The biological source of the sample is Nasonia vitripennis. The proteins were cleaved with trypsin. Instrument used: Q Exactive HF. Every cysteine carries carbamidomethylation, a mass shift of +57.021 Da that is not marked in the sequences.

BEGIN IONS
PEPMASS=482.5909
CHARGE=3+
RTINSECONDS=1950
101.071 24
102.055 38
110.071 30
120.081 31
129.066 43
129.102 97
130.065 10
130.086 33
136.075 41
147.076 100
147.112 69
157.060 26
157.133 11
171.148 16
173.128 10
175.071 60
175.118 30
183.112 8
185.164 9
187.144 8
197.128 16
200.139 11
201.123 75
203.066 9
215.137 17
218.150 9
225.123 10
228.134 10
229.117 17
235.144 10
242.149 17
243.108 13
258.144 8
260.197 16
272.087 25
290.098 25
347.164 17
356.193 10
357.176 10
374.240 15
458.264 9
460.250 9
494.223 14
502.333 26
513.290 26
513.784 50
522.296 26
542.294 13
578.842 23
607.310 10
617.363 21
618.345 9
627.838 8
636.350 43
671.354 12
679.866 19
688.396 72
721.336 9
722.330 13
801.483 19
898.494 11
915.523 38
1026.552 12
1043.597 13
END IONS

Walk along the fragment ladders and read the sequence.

The precursor ion at m/z 482.5909 carries charge 3+, so its neutral mass is 1444.751 Da.

y fragments, read from the C-terminus, starting with one water and one proton (19.018):
y1 147.112: +128.094 = K
y2 260.197: +113.085 = L/I
y3 374.240: +114.043 = N
y4 502.333: +128.093 = K
y5 617.363: +115.030 = D
y6 688.396: +71.033 = A
y7 801.483: +113.087 = L/I
y8 915.523: +114.040 = N
MH+ minus the last y ion: 530.24 = residues not identified by this step

b series, N-terminal end first, starting from the mass of a proton (1.007):
b2 175.071: +174.064 = possibly S + S
b3 290.098: +115.027 = D

Between the cleavages of b 290.098 and y 915.523, by the precursor mass: 241.14 = a gap, perhaps L/I + Q

From these steps alone: {174.064}D{241.14}NLADKNLK. Leu and Ile weigh the same, so both are written L.

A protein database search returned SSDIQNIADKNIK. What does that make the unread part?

The gap of 174.064 is SS, calculated 174.064.
The gap of 241.14 is IQ, calculated 241.143.
Peptide mass: 1444.752 Da (calculated).

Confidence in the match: confident
Matched peaks: Q immonium = 101.071; y1-H2O = 129.102; y1-NH3 = 130.086; a2 = 147.076; y1 = 147.112; b2-H2O = 157.060; b2 = 175.071; int. NI-CO = 200.139; int. DI-CO = 201.123; int. SD = 203.066; int. NI = 228.134; int. DI = 229.117; int. IQ = 242.149; int. QN = 243.108; y2 = 260.197; b3-H2O = 272.087; b3 = 290.098; int. IQN = 356.193; int. DIQ = 357.176; y3 = 374.240; y8^2 = 458.264; y4 = 502.333; y9-H2O^2 = 513.290; y9-NH3^2 = 513.784; y9^2 = 522.296; y10^2 = 578.842; y5 = 617.363; y11-NH3^2 = 627.838; y11^2 = 636.350; y12-NH3^2 = 671.354; y12^2 = 679.866; y6 = 688.396; y7 = 801.483; y8-NH3 = 898.494; y8 = 915.523; y9-NH3 = 1026.552